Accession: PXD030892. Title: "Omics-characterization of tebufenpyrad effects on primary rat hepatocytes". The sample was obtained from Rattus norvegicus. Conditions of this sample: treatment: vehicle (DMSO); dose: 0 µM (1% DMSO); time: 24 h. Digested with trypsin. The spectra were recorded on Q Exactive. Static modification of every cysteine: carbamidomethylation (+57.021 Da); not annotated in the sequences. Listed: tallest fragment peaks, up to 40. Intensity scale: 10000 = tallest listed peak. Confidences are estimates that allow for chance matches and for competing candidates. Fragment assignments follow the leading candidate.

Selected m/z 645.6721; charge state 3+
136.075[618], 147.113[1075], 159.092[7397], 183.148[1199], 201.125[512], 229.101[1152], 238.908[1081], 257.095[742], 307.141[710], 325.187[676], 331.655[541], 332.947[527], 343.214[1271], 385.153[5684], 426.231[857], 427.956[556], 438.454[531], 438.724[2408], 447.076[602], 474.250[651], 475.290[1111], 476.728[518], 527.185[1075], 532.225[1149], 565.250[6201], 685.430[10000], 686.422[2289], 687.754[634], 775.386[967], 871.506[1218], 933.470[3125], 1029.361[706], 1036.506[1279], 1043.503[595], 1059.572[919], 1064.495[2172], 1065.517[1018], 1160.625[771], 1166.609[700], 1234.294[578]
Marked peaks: y1 at 147.113, y4 at 475.290, y6 at 685.430, y6++ at 343.214, y7 at 871.506, y9 at 1059.572, y10 at 1160.625, b4 at 565.250, b5++ at 331.655, b6 at 775.386, b7++ at 438.724, b8 at 933.470, b9 at 1064.495, a9 at 1036.506, int. PIN at 325.187, imm(W) at 159.092
Candidates, best first:
1) RFTCPLTGMWPINTLK, confident, 99%
Elemental formula: C88H139N23O22S2 | Theoretical neutral mass: 1933.9906 Da | Backbone bonds with an ion: 9 of 15 | From protein: Beta-2-glycoprotein 1 (Apoh, A6HK92) | Precursor neutral mass: 1933.994 Da | Order taken from the database: R1-C4, P11-I12, N13-L15